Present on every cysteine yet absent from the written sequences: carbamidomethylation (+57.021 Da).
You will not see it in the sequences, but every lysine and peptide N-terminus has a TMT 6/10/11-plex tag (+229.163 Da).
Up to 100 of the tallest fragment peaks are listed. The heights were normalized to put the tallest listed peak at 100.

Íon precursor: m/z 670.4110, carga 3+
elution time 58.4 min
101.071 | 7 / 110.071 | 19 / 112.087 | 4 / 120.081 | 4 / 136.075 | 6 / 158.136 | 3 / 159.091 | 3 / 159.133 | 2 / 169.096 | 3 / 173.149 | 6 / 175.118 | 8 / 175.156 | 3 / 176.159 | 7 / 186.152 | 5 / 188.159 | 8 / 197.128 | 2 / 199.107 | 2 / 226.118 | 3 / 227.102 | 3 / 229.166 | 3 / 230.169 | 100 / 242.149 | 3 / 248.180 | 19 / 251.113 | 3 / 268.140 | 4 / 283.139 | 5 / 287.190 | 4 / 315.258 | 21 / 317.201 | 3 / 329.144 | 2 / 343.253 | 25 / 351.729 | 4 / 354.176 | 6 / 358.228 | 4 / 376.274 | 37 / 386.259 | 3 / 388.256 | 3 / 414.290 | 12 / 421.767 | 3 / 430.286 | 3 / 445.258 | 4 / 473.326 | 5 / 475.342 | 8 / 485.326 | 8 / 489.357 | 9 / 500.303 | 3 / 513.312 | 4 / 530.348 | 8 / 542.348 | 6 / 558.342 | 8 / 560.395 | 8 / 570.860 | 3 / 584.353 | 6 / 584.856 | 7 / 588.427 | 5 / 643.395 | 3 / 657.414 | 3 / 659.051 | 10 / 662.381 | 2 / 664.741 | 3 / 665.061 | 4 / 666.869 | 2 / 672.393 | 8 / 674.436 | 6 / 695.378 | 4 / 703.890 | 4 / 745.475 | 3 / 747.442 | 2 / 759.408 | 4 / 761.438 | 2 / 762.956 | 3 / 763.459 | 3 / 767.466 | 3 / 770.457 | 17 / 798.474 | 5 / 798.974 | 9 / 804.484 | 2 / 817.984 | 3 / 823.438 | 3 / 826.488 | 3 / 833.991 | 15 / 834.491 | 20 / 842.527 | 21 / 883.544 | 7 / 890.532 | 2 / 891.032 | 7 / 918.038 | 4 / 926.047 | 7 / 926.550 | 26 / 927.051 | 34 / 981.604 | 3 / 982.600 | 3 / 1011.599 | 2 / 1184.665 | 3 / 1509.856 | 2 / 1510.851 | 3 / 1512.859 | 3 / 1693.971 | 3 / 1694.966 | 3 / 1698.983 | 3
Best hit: IAAGEVIQRPANAIK - 0.99
PTMs: only the fixed ones
Chemical formula: C84[13C]8H159N23[15N]2O24
Calculated mass: 2008.2199 Da
Matched intensity: 52%
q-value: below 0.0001
Stretches of unproven order: E5-V6
Explained peaks:
m/z 376.274: y1
m/z 489.357: y2
m/z 560.395: y3
m/z 674.436: y4
m/z 745.475: y5
m/z 842.527: y6
m/z 421.767: y6^2+
m/z 762.956: y12^2+
m/z 798.474: y13^2+
m/z 833.991: y14^2+
m/z 343.253: b1
m/z 414.290: b2
m/z 485.326: b3
m/z 542.348: b4
m/z 770.457: b6
m/z 883.544: b7
m/z 1011.599: b8
m/z 584.353: b9^2+
m/z 657.414: y4-17
m/z 981.604: y7-17
m/z 315.258: a1
m/z 664.741: p-17^3+
m/z 283.139: int. PAN
m/z 329.144: int. AAGE
m/z 354.176: int. PANA
m/z 101.071: immonium Q
m/z 112.087: immonium R-17
m/z 230.169: cleaved tag
m/z 584.856: b9^2+ isotope
m/z 763.459: y12^2+ isotope
m/z 798.974: y13^2+ isotope
m/z 834.491: y14^2+ isotope
m/z 982.600: y7-17 isotope

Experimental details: organism=Mus musculus. Recorded for this sample: material: CD4+ T cell blasts; extract: streptavidin affinity purification; mixed: p110δ-AviTag vs control pull-down, unstimulated vs TCR-stimulated. Digested with trypsin. Note that the data were acquired on Q Exactive Plus with HCD fragmentation.